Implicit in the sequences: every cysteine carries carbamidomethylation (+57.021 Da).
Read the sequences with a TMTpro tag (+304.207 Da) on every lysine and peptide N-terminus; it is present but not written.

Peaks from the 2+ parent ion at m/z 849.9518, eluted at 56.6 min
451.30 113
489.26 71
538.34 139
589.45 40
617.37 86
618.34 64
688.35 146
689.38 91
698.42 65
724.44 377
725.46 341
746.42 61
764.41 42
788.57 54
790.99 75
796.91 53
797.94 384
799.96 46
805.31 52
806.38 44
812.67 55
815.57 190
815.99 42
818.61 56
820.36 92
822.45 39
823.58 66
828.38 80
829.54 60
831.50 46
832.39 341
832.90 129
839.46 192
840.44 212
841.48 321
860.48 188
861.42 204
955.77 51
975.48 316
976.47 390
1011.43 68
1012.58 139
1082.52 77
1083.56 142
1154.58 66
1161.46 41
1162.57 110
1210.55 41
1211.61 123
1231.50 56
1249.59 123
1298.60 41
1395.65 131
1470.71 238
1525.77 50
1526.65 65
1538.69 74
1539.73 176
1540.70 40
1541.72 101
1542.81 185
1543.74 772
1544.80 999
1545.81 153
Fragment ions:
451.30  y1 +K
538.34  y2 +S
724.44  y3 +W
839.46  y4 +D
1011.43  y6 +GD
1082.52  y7 +A
1210.55  y9 +GA
489.26  b2 +PS
617.37  b4 +GA
688.35  b5 +A
860.48  b7 +GD
975.48  b8 +D
1161.46  b9 +W
822.45  y4-NH3
589.45  a4
Top candidate: PSGAAGDDWSK
Confidence in the match: confident
Modifications: only the fixed ones | Formula: C62[13C]14H117N15[15N]4O24 | Share of listed intensity explained: 21% | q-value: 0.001 | Source protein: Aminopeptidase (KY5_1803c, A0A291Q4Z8) | Protein positions: 138-148 | Organism: Streptomyces formicae | Measured neutral mass: 1697.889 Da

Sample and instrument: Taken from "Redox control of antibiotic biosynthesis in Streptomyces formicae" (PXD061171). The sample derives from Streptomyces formicae. The sample: material: whole-cell biomass; medium: SFM agar; time: 5 days growth. Protease for the digest: trypsin. Acquired on Orbitrap Eclipse with CID. Fragment tolerance: 0.5 m/z.